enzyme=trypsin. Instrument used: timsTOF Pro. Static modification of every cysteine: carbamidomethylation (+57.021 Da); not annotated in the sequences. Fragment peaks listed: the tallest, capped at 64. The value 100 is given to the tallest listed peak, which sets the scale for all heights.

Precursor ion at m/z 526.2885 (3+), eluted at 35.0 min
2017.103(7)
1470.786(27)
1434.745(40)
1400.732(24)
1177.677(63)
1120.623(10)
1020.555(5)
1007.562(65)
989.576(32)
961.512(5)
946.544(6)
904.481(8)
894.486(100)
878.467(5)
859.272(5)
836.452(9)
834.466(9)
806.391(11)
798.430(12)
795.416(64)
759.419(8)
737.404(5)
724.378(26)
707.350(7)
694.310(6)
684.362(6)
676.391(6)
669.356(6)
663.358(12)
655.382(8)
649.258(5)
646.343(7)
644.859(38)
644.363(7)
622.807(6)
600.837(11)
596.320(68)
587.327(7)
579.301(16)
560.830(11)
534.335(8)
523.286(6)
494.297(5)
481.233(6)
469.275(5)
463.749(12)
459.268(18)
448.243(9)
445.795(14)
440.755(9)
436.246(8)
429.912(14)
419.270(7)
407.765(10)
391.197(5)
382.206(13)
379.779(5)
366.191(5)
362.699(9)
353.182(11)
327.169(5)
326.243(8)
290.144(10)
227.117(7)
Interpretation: AAEQGLIVAQHNLGR
ID confidence: 0.99
Modifications: none | Elemental formula: C67H113N23O21 | Mass error: -2.8 ppm | Explained intensity: 51% | Bonds covered: 8 of 14 | Observed mass: 1575.844 Da | Residues whose order the peaks leave open: A1-Q4, N12-R15
Annotation: 326.243 [LIV internal]; 362.699 [y6++]; 459.268 [y4]; 560.830 [y10++]; 579.301 [y5-NH3]; 596.320 [y5]; 644.859 [y12-NH3++]; 707.350 [y6-NH3]; 724.378 [y6]; 795.416 [y7]; 836.452 [b9-NH3]; 894.486 [y8]; 1007.562 [y9]; 1177.677 [y11]